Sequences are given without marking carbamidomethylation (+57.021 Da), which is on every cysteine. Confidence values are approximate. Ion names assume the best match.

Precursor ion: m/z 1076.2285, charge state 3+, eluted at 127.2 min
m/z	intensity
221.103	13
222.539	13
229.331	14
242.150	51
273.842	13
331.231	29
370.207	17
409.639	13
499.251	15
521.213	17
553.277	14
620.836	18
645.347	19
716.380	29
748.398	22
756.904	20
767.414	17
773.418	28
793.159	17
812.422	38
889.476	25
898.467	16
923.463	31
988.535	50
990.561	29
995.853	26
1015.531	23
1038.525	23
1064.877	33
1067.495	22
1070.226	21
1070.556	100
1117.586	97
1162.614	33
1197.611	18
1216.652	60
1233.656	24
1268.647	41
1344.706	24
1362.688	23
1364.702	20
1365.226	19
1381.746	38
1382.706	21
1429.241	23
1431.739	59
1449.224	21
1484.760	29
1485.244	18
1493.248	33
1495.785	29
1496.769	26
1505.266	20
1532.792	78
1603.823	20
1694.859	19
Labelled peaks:
b2: 242.150
y3: 331.231
b3: 370.207
b4: 499.251
y6: 645.347
y13 2+: 716.380
b13 2+: 748.398
y7: 773.418
b14 2+: 812.422
b16-H2O 2+: 889.476
b16 2+: 898.467
y17 2+: 923.463
y9: 988.535
y19 2+: 1015.531
y28 3+: 1038.525
parent-H2O 3+: 1070.226
parent-NH3 3+: 1070.556
y10: 1117.586
b10: 1197.611
y11: 1216.652
b11: 1268.647
y12: 1344.706
y25 2+: 1364.702
b12: 1381.746
y26 2+: 1429.241
y13: 1431.739
y27-NH3 2+: 1484.760
y27 2+: 1493.248
b13: 1495.785
b27-NH3 2+: 1496.769
b27 2+: 1505.266
y14: 1532.792
y15: 1603.823
b15: 1694.859
Plausible peptides: {"LQQENSILRDALNQATSQVESKQNAELAK": "99%"}
PTMs: none
Formula: C134H228N42O50
Monoisotopic mass: 3225.6589 Da
Intensity explained: 73%
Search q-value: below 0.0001
Source protein: Ribosome-binding protein 1 (RRBP1, Q9P2E9)
Protein positions: 798-826
Protein's organism: Homo sapiens
Residues the ladder does not order: N5-D10, S21-K22, N24-E26, A28-K29

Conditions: Species in the dataset: Homo sapiens and Mus musculus. The digest was prepared with trypsin. Measurements were performed with Q Exactive as the instrument.